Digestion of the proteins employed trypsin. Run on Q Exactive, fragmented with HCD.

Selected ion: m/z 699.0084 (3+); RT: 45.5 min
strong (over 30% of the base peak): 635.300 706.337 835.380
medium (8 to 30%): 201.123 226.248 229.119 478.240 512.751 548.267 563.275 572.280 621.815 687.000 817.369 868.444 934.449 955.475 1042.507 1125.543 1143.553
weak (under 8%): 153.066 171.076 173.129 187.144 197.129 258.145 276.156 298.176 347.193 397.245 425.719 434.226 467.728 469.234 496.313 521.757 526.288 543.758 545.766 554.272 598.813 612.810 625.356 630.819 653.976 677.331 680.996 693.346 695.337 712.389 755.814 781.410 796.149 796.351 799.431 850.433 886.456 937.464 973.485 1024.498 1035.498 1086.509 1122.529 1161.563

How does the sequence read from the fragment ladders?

Precursor m/z 699.0084, charge 3+, neutral mass 2094.003 Da.

Here is the y series, read from the C-terminus and starting from water plus a proton (19.018):
y2 276.156: +257.138 = a gap that fits E + K, or R + T (order open)
y3 347.193: +71.037 = A
y4 434.226: +87.033 = S
y5 548.267: +114.041 = N
y6 635.300: +87.033 = S
y7 706.337: +71.037 = A
y8 835.380: +129.043 = E
y9 934.449: +99.069 = V
y10 1035.498: +101.049 = T
y11 1122.529: +87.031 = S
From the last y ion up to MH+: 972.48 = residues left unassigned

b series, N-terminal end first, starting from the mass of a proton (1.007):
b2 197.129: +196.122 = a gap that fits P + V (order open)
b3 298.176: +101.047 = T
b4 397.245: +99.069 = V
b5 496.313: +99.068 = V
b6 625.356: +129.043 = E
b7 712.389: +87.033 = S
b9 886.456: +174.067 = tentatively S + S
b10 973.485: +87.029 = S
b12 1161.563: +188.078 = a gap that fits G + M, or S + T (order open)

These steps get as far as [196.122 Da]TVVES[174.067 Da]SSTVEASNSA[257.138 Da], leaving the gaps open.

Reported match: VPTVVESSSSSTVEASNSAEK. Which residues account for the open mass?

- VP: calculated 196.121, observed 196.122
- SS: calculated 174.064, observed 174.067
- EK: calculated 257.138, observed 257.138
Calculated mass 2093.996 Da; observed 2094.003 Da.

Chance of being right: 99%
Ions assigned: {"TV-CO internal": 173.129, "b2": 197.129, "TV internal": 201.123, "VE internal": 229.119, "y2-H2O": 258.145, "y2": 276.156, "b3": 298.176, "y3": 347.193, "b4": 397.245, "y4": 434.226, "y9²⁺": 467.728, "b5": 496.313, "PTVVE internal": 526.288, "y5": 548.267, "b6": 625.356, "y6": 635.300, "y7": 706.337, "b7": 712.389, "b8-H2O": 781.410, "y8-H2O": 817.369, "y8": 835.380, "b9-H2O": 868.444, "b9": 886.456, "y9": 934.449, "b10-H2O": 955.475, "b10": 973.485, "y10": 1035.498, "b11-H2O": 1042.507, "y11": 1122.529, "b12-H2O": 1143.553, "b12": 1161.563}